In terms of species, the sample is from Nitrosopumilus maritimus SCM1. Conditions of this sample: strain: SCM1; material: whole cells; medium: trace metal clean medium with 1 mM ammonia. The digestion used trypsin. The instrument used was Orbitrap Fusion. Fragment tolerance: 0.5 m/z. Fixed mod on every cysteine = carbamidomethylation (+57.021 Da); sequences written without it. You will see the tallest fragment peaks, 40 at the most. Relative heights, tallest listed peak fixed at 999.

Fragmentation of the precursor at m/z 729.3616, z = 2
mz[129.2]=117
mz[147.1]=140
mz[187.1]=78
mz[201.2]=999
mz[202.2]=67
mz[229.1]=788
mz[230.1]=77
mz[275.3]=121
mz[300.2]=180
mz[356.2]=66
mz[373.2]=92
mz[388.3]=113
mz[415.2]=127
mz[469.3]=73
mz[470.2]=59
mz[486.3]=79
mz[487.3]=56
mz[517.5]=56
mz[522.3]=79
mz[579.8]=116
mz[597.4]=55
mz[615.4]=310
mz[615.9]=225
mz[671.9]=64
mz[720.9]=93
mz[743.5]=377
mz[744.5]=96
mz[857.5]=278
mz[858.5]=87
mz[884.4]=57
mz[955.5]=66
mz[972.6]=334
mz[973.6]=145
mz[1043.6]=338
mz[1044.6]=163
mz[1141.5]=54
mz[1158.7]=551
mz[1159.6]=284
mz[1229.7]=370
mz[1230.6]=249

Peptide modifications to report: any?
Modifications to report: none.

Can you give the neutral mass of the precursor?
1456.709 Da, obtained as 2 × (m/z − 1.00728).

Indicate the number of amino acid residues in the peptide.
It has 13 residues.

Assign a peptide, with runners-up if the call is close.
DLADADNPEELKK
Probability: 0.99
Could also be: none in contention

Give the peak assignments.
y1 at 147.1; y2 at 275.3; y3 at 388.3; y4 at 517.5; y6 at 743.5; y7 at 857.5; y8 at 972.6; y9 at 1043.6; y9²⁺ at 522.3; y10 at 1158.7; y10²⁺ at 579.8; y11 at 1229.7; y11²⁺ at 615.4; y12²⁺ at 671.9; b2 at 229.1; b3 at 300.2; b4 at 415.2; b5 at 486.3; y1-H2O at 129.2; y8-NH3 at 955.5; y10-NH3 at 1141.5; b5-NH3 at 469.3; a2 at 201.2; y6+i at 744.5; y7+i at 858.5; y8+i at 973.6; y9+i at 1044.6; y10+i at 1159.6; y11+i at 1230.6

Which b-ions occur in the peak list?
b2, b3, b4 and b5.

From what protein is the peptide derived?
Carboxyl transferase (Nmar_0272, A9A340), residues 444 to 456.

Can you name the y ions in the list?
y1, y2, y3, y4, y6, y7, y8, y9, y10, y11 and y12.